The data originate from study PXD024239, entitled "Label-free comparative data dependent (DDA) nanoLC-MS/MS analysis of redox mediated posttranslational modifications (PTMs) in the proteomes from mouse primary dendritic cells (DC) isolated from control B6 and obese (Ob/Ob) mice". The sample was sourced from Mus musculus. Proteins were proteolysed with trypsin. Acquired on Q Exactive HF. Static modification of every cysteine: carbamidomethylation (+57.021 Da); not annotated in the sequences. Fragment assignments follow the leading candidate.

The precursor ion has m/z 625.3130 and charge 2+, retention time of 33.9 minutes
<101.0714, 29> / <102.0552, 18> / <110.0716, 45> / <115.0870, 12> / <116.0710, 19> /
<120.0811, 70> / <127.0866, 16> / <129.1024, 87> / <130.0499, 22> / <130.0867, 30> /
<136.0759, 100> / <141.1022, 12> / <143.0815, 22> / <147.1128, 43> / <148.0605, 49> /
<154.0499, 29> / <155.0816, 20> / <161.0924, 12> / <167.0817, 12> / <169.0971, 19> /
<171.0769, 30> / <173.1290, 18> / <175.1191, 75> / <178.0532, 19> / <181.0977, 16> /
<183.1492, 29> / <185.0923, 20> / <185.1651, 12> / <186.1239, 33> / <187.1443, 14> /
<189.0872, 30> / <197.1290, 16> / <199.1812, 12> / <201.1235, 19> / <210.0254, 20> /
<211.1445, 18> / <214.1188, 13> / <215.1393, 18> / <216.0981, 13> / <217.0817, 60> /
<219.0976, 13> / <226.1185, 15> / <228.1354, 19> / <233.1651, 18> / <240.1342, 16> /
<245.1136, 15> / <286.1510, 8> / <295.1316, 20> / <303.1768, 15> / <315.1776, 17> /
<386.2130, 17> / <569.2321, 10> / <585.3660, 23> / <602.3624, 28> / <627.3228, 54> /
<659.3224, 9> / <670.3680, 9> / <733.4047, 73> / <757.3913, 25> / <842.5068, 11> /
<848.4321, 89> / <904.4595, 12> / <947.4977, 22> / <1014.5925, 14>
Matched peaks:
m/z 175.1191: y1 +R
m/z 303.1768: y2 +Q
m/z 602.3624: y5 +SLV
m/z 733.4047: y6 +M
m/z 848.4321: y7 +D
m/z 947.4977: y8 +V
m/z 189.0872: b2 +ST
m/z 286.1510: y2-NH3
m/z 171.0769: b2-H2O
m/z 161.0924: a2
m/z 101.0714: Imm-Q
Assignment: STNVDMSLVQR
Conf.: very high
PTMs: none | Elemental formula: C50H88N16O19S | Precursor mass error: -1.4 ppm | Backbone bonds with an ion: 7 of 10 | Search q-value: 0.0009 | Precursor neutral mass: 1248.611 Da | Specificity: one end was not made by the enzyme | Order not shown by the fragments: S1-T2, S7-V9